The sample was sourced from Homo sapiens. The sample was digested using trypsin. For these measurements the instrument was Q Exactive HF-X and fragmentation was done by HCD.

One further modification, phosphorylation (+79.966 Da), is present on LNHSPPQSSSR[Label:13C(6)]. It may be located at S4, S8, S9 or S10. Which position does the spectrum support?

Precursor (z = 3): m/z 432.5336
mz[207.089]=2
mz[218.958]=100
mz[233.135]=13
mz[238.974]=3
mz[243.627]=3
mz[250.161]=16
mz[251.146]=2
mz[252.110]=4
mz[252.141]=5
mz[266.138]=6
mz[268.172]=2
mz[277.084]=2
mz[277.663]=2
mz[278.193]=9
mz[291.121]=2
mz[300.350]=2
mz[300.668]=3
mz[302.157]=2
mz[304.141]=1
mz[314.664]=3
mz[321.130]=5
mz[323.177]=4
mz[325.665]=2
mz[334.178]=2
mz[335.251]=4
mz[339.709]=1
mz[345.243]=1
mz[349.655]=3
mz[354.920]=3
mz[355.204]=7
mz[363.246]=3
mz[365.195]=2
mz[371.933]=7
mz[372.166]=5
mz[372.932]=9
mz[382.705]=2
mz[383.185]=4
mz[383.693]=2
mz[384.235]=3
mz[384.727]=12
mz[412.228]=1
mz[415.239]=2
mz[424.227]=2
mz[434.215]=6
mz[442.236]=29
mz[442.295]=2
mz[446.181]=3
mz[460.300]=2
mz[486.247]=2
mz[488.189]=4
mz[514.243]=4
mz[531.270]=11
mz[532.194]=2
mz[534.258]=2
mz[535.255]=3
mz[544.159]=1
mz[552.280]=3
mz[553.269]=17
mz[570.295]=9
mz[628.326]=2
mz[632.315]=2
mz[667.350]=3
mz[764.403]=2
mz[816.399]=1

There is a fit between y4 at 442.236, y5 at 570.295 and y6 at 667.350 and S4, and none between y4 at 442.236, y5 at 570.295 and y6 at 667.350 and S8. The evidence from y3 at 355.204, y4 at 442.236 and y5 at 570.295 fits S4 and not S9. S4, not S10, is consistent with y3 at 355.204, y4 at 442.236 and y5 at 570.295. It is on S4, making the peptide LNHS[Phospho]PPQSSSR[Label:13C(6)].

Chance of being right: 0.99
Labelled peaks:
y2-H2O: 250.161
y2-NH3: 251.146
b5-H3PO4²⁺: 266.138
y2: 268.172
b6-H3PO4²⁺: 314.664
y6-NH3²⁺: 325.665
y6²⁺: 334.178
y3: 355.204
b3: 365.195
y7²⁺: 382.705
y4-H2O: 424.227
b4-H3PO4: 434.215
y4: 442.236
b5-H3PO4: 531.270
b4: 532.194
y5-H2O: 552.280
y5-NH3: 553.269
y5: 570.295
b6-H3PO4: 628.326
y6: 667.350
y7: 764.403